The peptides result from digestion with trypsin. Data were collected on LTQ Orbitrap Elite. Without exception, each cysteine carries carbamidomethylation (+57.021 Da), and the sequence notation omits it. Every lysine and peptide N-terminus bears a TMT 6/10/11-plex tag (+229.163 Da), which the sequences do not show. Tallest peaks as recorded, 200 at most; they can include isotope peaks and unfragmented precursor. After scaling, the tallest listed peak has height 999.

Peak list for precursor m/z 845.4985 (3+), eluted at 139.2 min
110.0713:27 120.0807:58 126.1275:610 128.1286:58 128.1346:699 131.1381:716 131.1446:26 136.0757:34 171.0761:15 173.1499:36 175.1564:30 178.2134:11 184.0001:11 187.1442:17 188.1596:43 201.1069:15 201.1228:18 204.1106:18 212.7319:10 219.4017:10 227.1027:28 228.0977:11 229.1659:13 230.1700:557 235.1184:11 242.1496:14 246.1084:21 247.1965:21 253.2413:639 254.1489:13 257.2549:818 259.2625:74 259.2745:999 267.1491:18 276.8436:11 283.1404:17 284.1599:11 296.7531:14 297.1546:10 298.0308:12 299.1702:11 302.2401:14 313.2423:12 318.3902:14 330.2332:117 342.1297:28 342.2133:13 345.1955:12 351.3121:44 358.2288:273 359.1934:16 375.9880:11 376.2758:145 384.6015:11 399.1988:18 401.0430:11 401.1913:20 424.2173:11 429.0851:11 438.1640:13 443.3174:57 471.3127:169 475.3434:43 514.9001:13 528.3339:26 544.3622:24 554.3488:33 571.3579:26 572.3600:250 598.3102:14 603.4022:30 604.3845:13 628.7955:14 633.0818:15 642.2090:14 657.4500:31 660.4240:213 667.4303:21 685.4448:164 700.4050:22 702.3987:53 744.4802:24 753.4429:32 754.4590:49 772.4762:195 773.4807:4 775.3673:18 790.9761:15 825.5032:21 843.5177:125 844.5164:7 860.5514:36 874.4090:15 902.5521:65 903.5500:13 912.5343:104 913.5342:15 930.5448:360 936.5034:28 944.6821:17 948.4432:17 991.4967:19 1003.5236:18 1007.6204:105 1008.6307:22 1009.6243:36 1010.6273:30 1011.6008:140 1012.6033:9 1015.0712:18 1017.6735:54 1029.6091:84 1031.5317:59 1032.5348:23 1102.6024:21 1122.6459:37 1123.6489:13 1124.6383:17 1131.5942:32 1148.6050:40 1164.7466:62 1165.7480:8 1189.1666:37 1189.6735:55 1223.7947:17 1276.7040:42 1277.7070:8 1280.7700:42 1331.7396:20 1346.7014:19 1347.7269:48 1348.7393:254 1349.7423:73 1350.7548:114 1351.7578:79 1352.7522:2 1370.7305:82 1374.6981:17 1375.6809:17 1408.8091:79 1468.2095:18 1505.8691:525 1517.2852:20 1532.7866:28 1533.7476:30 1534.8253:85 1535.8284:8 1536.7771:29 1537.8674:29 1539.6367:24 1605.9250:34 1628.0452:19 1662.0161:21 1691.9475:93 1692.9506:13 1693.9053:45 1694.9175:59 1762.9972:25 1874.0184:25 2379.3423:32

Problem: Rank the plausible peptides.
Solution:
1. QLTLSASVPEDFKGQVK	near certain, 99%

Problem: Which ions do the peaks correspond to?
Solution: immonium F at 120.0807; reporter ion at 126.1275; reporter ion at 128.1286; reporter ion at 128.1346; reporter ion at 131.1381; reporter ion at 131.1446; internal-LS at 201.1228; internal-PE at 227.1027; internal-SAS-H2O at 228.0977; intact tag at 230.1700; internal-SAS at 246.1084; internal-SVP at 284.1599; a1 at 330.2332; internal-PED at 342.1297; b1 at 358.2288; internal-LSAS at 359.1934; y1 at 376.2758; a2 at 443.3174; b2 at 471.3127; y2 at 475.3434; a3 at 544.3622; b3-H2O at 554.3488; b3 at 572.3600; y3 at 603.4022; a4 at 657.4500; y4 at 660.4240; b4-H2O at 667.4303; b4 at 685.4448; a5 at 744.4802; y9++ at 753.4429; b5-H2O at 754.4590; b5 at 772.4762; b5 isotope at 773.4807; b6-H2O at 825.5032; b6 at 843.5177; b6 isotope at 844.5164; a7 at 902.5521; a7 isotope at 903.5500; b7-H2O at 912.5343; b7-H2O isotope at 913.5342; b7 at 930.5448; b8-H2O at 1011.6008; b8-H2O isotope at 1012.6033; y5 at 1017.6735; b8 at 1029.6091; y6 at 1164.7466; y6 isotope at 1165.7480; b11 at 1370.7305; y8 at 1408.8091; y9 at 1505.8691; y12 at 1762.9972

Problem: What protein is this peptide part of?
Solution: Uncharacterized protein (MGAL_10B012551, A0A8B6H523), residues 541 to 557.